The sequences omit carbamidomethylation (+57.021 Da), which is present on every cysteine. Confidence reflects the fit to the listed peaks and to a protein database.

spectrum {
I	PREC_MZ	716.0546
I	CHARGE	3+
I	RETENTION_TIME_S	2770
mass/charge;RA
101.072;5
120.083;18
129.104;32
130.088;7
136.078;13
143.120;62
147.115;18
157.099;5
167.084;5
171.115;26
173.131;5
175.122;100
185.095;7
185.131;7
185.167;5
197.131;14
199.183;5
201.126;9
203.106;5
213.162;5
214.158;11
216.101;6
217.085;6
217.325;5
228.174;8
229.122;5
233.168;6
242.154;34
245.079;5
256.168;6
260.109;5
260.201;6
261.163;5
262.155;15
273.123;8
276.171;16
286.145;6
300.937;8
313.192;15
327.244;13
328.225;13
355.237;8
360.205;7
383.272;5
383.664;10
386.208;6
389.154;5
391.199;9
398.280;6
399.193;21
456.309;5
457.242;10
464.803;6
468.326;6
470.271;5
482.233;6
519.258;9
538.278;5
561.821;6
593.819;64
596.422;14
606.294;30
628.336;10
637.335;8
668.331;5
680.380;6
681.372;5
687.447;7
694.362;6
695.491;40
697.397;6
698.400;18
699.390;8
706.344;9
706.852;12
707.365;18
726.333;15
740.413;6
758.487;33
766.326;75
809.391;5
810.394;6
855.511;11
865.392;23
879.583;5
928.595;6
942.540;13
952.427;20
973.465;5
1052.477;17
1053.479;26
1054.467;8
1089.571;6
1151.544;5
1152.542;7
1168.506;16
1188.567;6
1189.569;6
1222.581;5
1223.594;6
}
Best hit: VKLIAAVPSVDTSVCSQESR [99%]
Share of listed intensity explained: 38%; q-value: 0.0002; Species: Brochothrix thermosphacta; Order not fixed by the main ion series: V1-K2, L3-A6, P8-S9
Labelled peaks: {"175.122": "y_1", "262.155": "y_2", "391.199": "y_3", "519.258": "y_4", "606.294": "y_5", "766.326": "y_6", "383.664": "y_6++", "865.392": "y_7", "952.427": "y_8", "1053.479": "y_9", "1168.506": "y_10", "726.333": "y_13++", "228.174": "b_2", "596.422": "b_6", "695.491": "b_7", "879.583": "b_9", "242.154": "internal AAV", "256.168": "internal IAA", "355.237": "internal IAAV", "399.193": "internal PSVD", "101.072": "immonium Q"}

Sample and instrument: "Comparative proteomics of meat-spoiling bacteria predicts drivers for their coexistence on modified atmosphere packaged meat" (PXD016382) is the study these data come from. The sample: material: bacterial cells; medium: meat simulation medium; time: exponential growth phase. Digestion: trypsin. Instrument: Q Exactive HF-X (fragmentation by HCD).